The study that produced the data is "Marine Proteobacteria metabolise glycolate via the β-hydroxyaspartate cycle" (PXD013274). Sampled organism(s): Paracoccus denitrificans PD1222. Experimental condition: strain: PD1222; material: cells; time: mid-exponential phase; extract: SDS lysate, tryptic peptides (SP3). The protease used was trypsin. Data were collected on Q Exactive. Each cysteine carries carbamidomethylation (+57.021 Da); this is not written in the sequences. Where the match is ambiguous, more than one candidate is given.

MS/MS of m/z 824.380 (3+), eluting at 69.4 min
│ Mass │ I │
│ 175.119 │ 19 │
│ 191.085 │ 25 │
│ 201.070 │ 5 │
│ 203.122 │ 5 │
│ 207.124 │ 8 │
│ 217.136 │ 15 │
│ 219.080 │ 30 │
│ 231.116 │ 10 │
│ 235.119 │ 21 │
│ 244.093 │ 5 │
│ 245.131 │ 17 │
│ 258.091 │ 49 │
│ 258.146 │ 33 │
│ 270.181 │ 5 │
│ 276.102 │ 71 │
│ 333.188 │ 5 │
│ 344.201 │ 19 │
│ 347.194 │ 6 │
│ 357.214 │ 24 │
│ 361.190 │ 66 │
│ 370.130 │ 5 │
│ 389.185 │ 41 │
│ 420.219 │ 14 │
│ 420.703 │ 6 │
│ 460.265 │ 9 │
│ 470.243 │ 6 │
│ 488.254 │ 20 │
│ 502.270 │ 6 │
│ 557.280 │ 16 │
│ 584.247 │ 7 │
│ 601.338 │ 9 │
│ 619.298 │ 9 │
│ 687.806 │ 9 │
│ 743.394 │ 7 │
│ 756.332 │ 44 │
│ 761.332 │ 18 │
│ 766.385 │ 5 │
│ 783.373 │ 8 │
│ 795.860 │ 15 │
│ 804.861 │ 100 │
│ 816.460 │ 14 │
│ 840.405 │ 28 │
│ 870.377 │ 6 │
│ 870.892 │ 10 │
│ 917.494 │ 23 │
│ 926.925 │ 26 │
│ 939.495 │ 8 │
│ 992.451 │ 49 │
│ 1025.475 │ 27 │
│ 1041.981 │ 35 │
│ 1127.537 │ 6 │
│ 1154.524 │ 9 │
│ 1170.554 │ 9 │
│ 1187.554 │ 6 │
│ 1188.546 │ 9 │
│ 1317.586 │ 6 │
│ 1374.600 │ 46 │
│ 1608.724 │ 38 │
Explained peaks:
y1 175.12
a2 191.09
b2-18 201.07
int VM-28 203.12
int PH-28 207.12
int ML-28 217.14
b2 219.08
int VM 231.12
int PH 235.12
int ML 245.13
b3-18 258.09
int SGL 258.15
int GLV 270.18
b3 276.10
y3 333.19
int LVM 344.20
int SGLV 357.21
a4 361.19
b4 389.19
y4 420.22
y8(2+) 420.70
b5-18 470.24
b5 488.25
y5 557.28
int PHGYE 584.25
b6 619.30
y13(2+) 687.81
y14(2+) 756.33
y7 783.37
y15-18(2+) 795.86
y15(2+) 804.86
y8 840.41
y16(2+) 870.38
y17(2+) 926.93
y18(2+) 992.45
y10 1025.48
y19(2+) 1041.98
y11 1154.52
y22(2+) 1170.55
y12 1317.59
y13 1374.60
y15 1608.72
Putative IDs:
1) MSGLVMLMPHGYEGQGPEHSSAR (0.99)
Mods: none | Molecular formula: C104H163N31O33S3 | Explained intensity: 87% | Backbone bonds with an ion: 19 of 22 | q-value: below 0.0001 | Protein match: 2-oxoglutarate dehydrogenase E1 component (Pden_0555, A1AZH3) | Position in protein: 753-775 | Residues the ladder does not order: G14-Q15, P17-E18, S21-A22